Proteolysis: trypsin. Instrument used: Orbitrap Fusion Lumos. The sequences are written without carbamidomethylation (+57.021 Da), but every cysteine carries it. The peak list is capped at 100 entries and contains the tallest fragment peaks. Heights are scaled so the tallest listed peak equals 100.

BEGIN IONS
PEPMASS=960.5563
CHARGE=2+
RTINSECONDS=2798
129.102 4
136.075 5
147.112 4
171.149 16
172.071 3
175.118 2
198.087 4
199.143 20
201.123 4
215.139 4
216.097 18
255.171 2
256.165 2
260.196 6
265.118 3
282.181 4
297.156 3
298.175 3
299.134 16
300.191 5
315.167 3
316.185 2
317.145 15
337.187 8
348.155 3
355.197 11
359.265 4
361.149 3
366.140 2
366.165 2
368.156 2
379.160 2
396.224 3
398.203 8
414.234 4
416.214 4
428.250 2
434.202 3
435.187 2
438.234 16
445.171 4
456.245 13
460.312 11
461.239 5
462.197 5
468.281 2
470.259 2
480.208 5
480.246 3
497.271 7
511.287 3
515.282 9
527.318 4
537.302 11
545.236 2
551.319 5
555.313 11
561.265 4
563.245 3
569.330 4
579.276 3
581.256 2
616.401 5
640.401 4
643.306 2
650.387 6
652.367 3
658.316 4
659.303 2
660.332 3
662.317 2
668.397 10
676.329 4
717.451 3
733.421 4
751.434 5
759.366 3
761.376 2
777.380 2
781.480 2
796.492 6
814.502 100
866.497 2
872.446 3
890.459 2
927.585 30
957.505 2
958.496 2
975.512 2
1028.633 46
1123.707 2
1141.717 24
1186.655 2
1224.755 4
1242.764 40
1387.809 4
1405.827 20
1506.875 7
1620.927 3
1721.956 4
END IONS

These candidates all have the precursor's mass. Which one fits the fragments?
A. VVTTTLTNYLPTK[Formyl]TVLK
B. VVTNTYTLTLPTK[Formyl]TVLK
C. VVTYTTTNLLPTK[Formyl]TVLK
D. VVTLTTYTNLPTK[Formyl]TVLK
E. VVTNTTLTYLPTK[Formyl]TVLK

Answer B: VVTNTYTLTLPTK[Formyl]TVLK.

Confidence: 90%
Assignments: 814.50 -> y(7); 1028.63 -> y(9); 1242.76 -> y(11); 927.59 -> y(8); 1141.72 -> y(10); 199.14 -> b(2); 1405.83 -> y(12); 216.10 -> int TN; 299.13 -> int TNT-H2O; 171.15 -> a(2); 317.15 -> int TNT; 456.25 -> int PTK[Formyl]T; 460.31 -> y(4); 555.31 -> int PTK[Formyl]TV; 355.20 -> int PTK[Formyl]; 668.40 -> int PTK[Formyl]TVL; 515.28 -> b(5); 337.19 -> int PTK[Formyl]-H2O; 1506.88 -> y(13); 497.27 -> b(5)-H2O; 796.49 -> y(7)-H2O; 260.20 -> y(2); 300.19 -> b(3); 616.40 -> y(5); 136.08 -> Imm-Y; 480.21 -> int TNTY; 198.09 -> int TN-H2O; 147.11 -> y(1); 1387.81 -> y(12)-H2O; 201.12 -> int VT; 416.21 -> int VTNT; 359.27 -> y(3); 282.18 -> b(3)-H2O; 414.23 -> b(4); 1721.96 -> y(15); 215.14 -> int TL; 1224.76 -> y(11)-H2O; 129.10 -> y(1)-H2O; 265.12 -> int TY; 298.18 -> int TLT-H2O; 315.17 -> int VTN; 361.15 -> int NTY-H2O; 297.16 -> int VTN-H2O; 717.45 -> y(6); 660.33 -> b(6)-H2O; 1620.93 -> y(14); 396.22 -> b(4)-H2O; 348.16 -> int TYT-H2O; 468.28 -> int LPTK[Formyl]; 975.51 -> b(9)-H2O; 1123.71 -> y(10)-H2O; 379.16 -> int NTY; 316.19 -> int TLT; 366.17 -> int TYT; 761.38 -> b(7)-H2O